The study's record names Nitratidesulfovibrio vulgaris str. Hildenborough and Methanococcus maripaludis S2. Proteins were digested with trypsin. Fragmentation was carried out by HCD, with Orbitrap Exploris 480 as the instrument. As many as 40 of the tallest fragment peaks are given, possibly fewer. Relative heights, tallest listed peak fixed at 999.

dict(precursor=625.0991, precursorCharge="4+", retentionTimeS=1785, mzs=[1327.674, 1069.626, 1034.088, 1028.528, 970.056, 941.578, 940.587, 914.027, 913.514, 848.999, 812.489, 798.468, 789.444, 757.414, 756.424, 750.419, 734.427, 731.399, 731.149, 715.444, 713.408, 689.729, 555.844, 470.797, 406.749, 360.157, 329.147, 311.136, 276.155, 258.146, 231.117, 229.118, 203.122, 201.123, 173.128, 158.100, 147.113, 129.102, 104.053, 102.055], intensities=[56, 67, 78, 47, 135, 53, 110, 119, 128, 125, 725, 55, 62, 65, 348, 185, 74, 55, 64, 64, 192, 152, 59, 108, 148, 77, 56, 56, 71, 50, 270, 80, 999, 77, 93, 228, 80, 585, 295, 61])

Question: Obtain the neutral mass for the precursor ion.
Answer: 2496.367 Da [(m/z − 1.00728) × 4].

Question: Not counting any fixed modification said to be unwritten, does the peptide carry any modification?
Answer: No, none to report.

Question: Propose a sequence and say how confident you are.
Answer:
  MVEAGALETKEIDAVKPGLGLVEK (prob. 99%)

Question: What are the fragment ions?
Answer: 203.122 -> a2, 812.489 -> y8, 129.102 -> y1-H2O, 756.424 -> y22(3+), 104.053 -> imm(M), 231.117 -> b2, 713.408 -> y21(3+), 689.729 -> y20(3+), 406.749 -> y8(2+), 970.056 -> y18(2+), 913.514 -> y17(2+), 848.999 -> y16(2+), 940.587 -> y9, 470.797 -> y9(2+), 147.113 -> y1, 229.118 -> int. VE, 1034.088 -> y20(2+), 201.123 -> int. VE-CO, 360.157 -> b3, 734.427 -> y14(2+), 276.155 -> y2, 715.444 -> y7, 789.444 -> y23(3+), 102.055 -> imm(E), 555.844 -> y11(2+), 329.147 -> int. EAGA, 798.468 -> y15(2+), 258.146 -> y2-H2O

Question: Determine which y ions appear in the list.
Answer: y1, y2, y7, y8, y9, y11, y14, y15, y16, y17, y18, y20, y21, y22 and y23.